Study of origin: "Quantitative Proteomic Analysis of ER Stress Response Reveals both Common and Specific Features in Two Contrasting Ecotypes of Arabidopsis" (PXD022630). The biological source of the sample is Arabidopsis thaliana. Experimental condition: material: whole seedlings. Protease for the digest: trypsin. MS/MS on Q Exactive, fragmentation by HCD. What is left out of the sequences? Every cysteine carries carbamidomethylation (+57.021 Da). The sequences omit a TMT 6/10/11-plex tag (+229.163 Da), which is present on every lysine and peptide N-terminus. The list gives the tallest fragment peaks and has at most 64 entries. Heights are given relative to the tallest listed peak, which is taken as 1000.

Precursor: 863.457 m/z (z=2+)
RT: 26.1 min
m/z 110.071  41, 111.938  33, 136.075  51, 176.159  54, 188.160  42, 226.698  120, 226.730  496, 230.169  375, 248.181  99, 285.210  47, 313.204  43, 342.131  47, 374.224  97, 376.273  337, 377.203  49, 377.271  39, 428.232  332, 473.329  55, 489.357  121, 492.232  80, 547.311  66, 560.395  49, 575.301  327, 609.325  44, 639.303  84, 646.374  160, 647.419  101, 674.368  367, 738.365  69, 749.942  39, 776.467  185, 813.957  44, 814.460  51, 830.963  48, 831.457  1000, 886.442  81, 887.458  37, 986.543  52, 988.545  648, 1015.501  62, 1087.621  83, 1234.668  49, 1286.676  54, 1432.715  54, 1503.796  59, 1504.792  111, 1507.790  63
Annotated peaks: 376.273 y_1 +K, 489.357 y_2 +I, 560.395 y_3 +A, 647.419 y_4 +S, 776.467 y_5 +E, 988.545 y_7 +PD, 1087.621 y_8 +V, 1234.668 y_9 +F, 377.203 b_1 +M[+15.9949], 492.232 b_2 +D, 639.303 b_3 +F, 738.365 b_4 +V, 609.325 y_9-NH3^2, 428.232 b_2-CH4SO, 575.301 b_3-CH4SO, 674.368 b_4-CH4SO, 886.442 b_6-CH4SO, 1015.501 b_7-CH4SO, 831.457 precursor-CH4SO^2, 342.131 internal-PDE, 230.169 intact tag, 377.271 y_1+i, 887.458 b_6-CH4SO+i
Candidates, best first:
* M[+15.9949]DFVPDESAIK | 99%
Modified residues: oxidation on M1 | Formula: C71[13C]8H126N14[15N]2O24S | Bond coverage: 9 of 10 | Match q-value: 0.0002 | Order not fixed by the main ion series: P5-D6